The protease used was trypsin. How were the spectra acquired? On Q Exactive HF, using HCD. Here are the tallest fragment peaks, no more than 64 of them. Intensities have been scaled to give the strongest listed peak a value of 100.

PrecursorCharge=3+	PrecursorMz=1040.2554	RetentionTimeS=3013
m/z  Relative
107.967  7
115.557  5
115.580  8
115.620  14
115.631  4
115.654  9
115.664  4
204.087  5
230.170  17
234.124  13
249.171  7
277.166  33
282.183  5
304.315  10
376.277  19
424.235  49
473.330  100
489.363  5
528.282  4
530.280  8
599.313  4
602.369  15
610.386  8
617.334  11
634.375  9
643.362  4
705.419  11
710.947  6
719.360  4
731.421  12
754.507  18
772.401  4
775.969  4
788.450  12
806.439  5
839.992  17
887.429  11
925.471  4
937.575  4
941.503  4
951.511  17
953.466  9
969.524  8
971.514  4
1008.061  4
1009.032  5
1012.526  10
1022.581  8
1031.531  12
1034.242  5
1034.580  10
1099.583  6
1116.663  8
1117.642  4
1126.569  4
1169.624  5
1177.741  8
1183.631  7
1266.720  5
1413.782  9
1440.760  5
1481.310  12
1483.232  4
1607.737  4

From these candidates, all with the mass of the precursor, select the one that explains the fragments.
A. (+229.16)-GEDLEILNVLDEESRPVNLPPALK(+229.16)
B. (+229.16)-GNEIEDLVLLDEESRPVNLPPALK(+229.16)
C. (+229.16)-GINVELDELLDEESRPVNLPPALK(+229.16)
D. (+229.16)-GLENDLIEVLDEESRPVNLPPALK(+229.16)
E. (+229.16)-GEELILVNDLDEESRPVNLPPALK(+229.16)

Which one? B, (+229.16)-GNEIEDLVLLDEESRPVNLPPALK(+229.16). Matches (b and y ions) = 9 for A, 15 for B, 10 for C, 10 for D and 9 for E.

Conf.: confident, 99%
Peak identities: 230.170 whole tag, 282.183 PAL internal, 376.277 y1, 489.363 y2, 530.280 b3, 643.362 b4, 710.947 y11²⁺, 754.507 y5, 772.401 b5, 839.992 y13²⁺, 887.429 b6, 971.514 b15²⁺, 1034.242 precursor-H2O³⁺, 1034.580 precursor-NH3³⁺, 1099.583 b8, 1116.663 y18²⁺, 1126.569 b18²⁺, 1177.741 y9, 1440.760 b11